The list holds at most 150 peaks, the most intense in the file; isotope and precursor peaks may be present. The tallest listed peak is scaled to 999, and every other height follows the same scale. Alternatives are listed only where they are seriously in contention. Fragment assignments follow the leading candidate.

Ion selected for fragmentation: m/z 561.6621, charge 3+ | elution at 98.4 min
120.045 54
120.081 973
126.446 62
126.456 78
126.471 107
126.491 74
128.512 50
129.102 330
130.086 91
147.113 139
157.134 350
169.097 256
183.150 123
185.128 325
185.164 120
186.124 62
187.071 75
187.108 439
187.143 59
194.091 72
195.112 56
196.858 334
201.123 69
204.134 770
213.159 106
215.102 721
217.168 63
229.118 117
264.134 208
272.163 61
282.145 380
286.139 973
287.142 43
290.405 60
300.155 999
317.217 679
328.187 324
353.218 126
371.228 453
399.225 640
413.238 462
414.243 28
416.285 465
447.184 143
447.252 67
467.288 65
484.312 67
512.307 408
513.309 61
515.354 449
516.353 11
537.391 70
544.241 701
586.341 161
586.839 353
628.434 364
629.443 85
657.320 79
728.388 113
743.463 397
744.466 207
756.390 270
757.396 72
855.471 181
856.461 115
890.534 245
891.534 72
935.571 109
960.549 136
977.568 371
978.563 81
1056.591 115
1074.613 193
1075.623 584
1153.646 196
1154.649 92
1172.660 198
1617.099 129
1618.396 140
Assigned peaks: 120.081 immonium F | 129.102 y1-H2O+ | 130.086 y1-NH3+ | 147.113 y1+ | 157.134 internal AI-CO | 185.128 internal AI | 185.164 internal LV-CO | 186.124 y2-H2O+ | 187.071 internal DA | 187.108 a2+ | 195.112 internal PP | 201.123 internal DL-CO | 204.134 y2+ | 213.159 internal LV | 215.102 b2+ | 229.118 internal DL | 264.134 internal PPS-H2O | 282.145 internal PPS | 286.139 b3+ | 287.142 b3+ 13C | 300.155 internal DAI | 317.217 y3+ | 328.187 internal DLV | 371.228 a4+ | 399.225 b4+ | 413.238 internal DAIL | 414.243 internal DAIL 13C | 416.285 y4+ | 447.184 internal PSFD | 484.312 a5+ | 512.307 b5+ | 513.309 b5+ 13C | 515.354 y5+ | 516.353 y5+ 13C | 544.241 internal PPSFD | 586.341 y11++ | 628.434 y6+ | 629.443 y6+ 13C | 657.320 internal PPSFDL | 743.463 y7+ | 744.466 y7+ 13C | 890.534 y8+ | 891.534 y8+ 13C | 960.549 y9-NH3+ | 977.568 y9+ | 978.563 y9+ 13C | 1074.613 y10+ | 1153.646 y11-H2O+ | 1154.649 y11-H2O+ 13C
Peptide: VDAILPPSFDLVVLGK (confidence 99%)
Error: -0.6 ppm
Share of listed intensity explained: 78%
Cleavages seen: 14 of 15
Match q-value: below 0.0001
Protein: Uncharacterized protein (SMACR_05434, A0A8S8ZN17)
Location: 685-700
Protein's organism: Sordaria macrospora

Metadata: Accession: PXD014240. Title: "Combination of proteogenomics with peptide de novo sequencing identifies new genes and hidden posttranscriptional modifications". Derived from Sordaria macrospora. Conditions of this sample: strain: R19027 (wild type); genotype: wild type; genome: PRJNA391581; material: mycelium; time: 7 days; medium: BMM liquid medium; method: trypsin digestion, pH 8. Digest: trypsin.